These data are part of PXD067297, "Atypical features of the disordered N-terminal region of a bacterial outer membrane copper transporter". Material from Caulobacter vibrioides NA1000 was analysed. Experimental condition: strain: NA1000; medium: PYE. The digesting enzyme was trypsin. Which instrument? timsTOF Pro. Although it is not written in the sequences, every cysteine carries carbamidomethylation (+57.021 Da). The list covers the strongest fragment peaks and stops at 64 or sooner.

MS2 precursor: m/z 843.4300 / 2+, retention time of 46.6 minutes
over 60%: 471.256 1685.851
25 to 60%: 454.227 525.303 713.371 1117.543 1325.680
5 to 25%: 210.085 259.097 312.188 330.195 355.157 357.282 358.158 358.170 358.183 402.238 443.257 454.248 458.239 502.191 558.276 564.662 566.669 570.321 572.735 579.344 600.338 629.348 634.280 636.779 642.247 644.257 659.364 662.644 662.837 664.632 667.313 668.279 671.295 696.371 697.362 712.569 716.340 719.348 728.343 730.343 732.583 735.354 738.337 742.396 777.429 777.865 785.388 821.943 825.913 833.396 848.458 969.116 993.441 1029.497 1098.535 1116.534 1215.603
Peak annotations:
y8++ 458.24
y10 +GG 1029.50
y11 +S 1116.53
y12 +V 1215.60
b4 358.17
b5 +I 471.26
b6 +V 570.32
b14++ 662.84
b15++ +M 728.34
y11-H2O 1098.54
b5-NH3 454.23
b8-H2O 696.37
b8-NH3 697.36
b15-H2O++ 719.35
precursor 1685.85
Hits:
* SGVNIVSGGTDSHLMLV [90%]
Modifications: none
Error: +0.0 ppm
Explained intensity: 38%
Bonds covered: 7 of 16
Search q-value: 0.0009
Protein's organism: Caulobacter vibrioides
Precursor neutral mass: 1684.845 Da
Order not fixed by the main ion series: S1-N4, T10-L14, L16-V17